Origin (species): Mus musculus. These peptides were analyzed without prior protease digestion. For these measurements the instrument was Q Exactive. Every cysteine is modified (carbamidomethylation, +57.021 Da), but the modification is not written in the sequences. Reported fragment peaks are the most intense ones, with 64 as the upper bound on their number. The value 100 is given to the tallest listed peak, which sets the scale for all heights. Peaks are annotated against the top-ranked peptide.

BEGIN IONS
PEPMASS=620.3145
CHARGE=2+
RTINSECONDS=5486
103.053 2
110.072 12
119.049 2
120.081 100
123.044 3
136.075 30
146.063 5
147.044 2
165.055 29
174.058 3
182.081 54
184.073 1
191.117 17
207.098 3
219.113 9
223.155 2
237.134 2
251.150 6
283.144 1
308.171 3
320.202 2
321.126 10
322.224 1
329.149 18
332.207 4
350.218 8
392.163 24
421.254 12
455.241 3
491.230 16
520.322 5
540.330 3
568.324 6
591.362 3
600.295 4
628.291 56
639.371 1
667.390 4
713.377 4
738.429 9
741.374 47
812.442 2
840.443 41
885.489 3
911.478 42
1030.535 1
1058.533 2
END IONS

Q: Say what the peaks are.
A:
182.081,y1 +Y
329.149,y2 +F
174.058,b1 +[+42.0106]-M
321.126,b2 +F
392.163,b3 +A
491.230,b4 +V
628.291,b5 +H
741.374,b6 +L
840.443,b7 +V
911.478,b8 +A
146.063,a1
600.295,a5
713.377,a6
812.442,a7
191.117,internal FA-CO
219.113,internal FA
223.155,internal HL-CO
237.134,internal VH
251.150,internal HL
308.171,internal AVH
350.218,internal VHL
421.254,internal AVHL
455.241,internal FAVH
110.072,imm. H
120.081,imm. F
136.075,imm. Y

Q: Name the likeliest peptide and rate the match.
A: [+42.0106]-MFAVHLVAFY
Confidence: 0.99
Next best: none

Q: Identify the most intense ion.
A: m/z 120.081: imm. F, the immonium ion of phenylalanine.

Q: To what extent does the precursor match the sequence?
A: Against the calculated m/z of 620.3152, the error is -1.1 ppm.